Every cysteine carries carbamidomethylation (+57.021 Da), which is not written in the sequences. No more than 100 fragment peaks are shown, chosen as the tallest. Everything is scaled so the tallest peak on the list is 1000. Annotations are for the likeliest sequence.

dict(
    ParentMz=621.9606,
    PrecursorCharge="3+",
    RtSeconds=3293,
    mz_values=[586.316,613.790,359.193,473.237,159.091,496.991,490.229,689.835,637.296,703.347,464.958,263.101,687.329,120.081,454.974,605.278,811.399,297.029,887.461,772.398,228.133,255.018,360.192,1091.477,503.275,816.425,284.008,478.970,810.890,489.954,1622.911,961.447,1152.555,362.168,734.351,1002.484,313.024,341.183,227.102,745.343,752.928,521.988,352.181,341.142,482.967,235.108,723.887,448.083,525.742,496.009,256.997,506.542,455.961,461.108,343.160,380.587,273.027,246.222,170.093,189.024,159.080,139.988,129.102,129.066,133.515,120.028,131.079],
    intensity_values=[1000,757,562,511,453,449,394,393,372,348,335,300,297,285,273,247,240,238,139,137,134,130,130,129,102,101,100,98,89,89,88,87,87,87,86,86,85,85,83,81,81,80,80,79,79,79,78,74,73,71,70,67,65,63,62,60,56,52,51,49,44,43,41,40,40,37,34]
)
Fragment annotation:
mz,ion
359.193,y3
473.237,y4
586.316,y5
772.398,y6
613.790,y10++
687.329,y11++
263.101,b2
362.168,b3
490.229,b4
637.296,b5
734.351,b6
1091.477,b9
129.102,y1-H2O
341.183,y3-H2O
605.278,y10-NH3++
235.108,a2
227.102,int(PE)
228.133,int(VQ)
343.160,int(DVQ)
120.081,Imm-F
159.091,Imm-W
Leading candidate: FDVQFPENNWINPDK via the M+1 peak
Conf.: 0.90
Molecular formula: C86H119N21O26 | Calculated mass: 1861.8635 Da | Matched intensity: 54% | Organism: Homo sapiens | Measured neutral mass: 1862.860 Da (M+1 peak) | Order not fixed by the main ion series: F1-D2, E7-N9, P13-K15

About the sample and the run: The sample under study is from Homo sapiens. The sample was digested using trypsin. Spectra were acquired by HCD fragmentation.